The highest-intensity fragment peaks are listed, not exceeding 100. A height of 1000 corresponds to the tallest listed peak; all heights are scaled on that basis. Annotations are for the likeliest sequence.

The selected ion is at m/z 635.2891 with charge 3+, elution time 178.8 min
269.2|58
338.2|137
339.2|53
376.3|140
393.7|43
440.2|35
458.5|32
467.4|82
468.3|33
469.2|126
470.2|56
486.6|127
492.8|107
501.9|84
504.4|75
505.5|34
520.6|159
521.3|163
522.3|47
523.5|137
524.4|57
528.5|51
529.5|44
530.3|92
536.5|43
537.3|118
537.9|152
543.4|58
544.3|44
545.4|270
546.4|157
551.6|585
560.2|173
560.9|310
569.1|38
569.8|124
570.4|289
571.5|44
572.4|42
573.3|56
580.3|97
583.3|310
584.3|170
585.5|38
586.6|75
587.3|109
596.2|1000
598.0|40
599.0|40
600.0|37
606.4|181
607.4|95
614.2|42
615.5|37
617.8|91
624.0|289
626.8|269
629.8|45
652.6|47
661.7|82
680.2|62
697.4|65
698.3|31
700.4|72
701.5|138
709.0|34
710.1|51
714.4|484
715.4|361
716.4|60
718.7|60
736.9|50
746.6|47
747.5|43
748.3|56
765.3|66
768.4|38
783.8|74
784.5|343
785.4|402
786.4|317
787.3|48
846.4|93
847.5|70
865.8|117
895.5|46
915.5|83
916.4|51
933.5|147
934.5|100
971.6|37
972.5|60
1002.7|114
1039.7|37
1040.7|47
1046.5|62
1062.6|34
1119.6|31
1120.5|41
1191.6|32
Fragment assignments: 338.2 y_2 +YR; 469.2 y_3 +M; 583.3 y_4 +N; 714.4 y_5 +M; 785.4 y_6 +A; 971.6 y_7 +W; 486.6 y_7(2+); 587.3 y_9(2+) +DS; 521.3 b_2 +[TMT6plex]-MC[Carbamidomethyl]; 846.4 b_5 +LPD; 933.5 b_6 +S; 467.4 b_6(2+); 1119.6 b_7 +W; 560.2 b_7(2+); 596.2 b_8(2+) +A; 661.7 b_9(2+) +M; 865.8 b_12(2+) +NMY; 626.8 y_10-H2O(2+); 551.6 b_7-H2O(2+); 606.4 a_3; 522.3 b_2+i; 934.5 b_6+i
Best candidate: [TMT6plex]-MC[Carbamidomethyl]LPDSWAMNMYR
Posterior probability: 99%
Chemical formula: C79[13C]4H127N20[15N]O22S4 | Theoretical neutral mass: 1902.8452 Da | Error: +0.1 ppm | Matched intensity: 41% | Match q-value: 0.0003 | Protein: Holliday junction recognition protein (HJURP, Q8NCD3) | Precursor neutral mass: 1902.845 Da | Residues whose order the peaks leave open: M1-C2, L3-P4

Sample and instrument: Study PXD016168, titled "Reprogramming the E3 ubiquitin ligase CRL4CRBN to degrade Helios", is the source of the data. organism=Homo sapiens. Conditions of this sample: run type: fraction series; strain: Jurkat; material: cells; health: T-cell acute lymphoblastic leukemia cell line; time: 4 hours; tmt channels: vehicle (DMSO) x3, ALV1 1 µM, ALV2 1 µM; fraction: 22. The digest was prepared with trypsin. For these measurements the instrument was Orbitrap Fusion Lumos and fragmentation was done by CID. Fragments were measured at unit resolution, so match them within 0.5 m/z.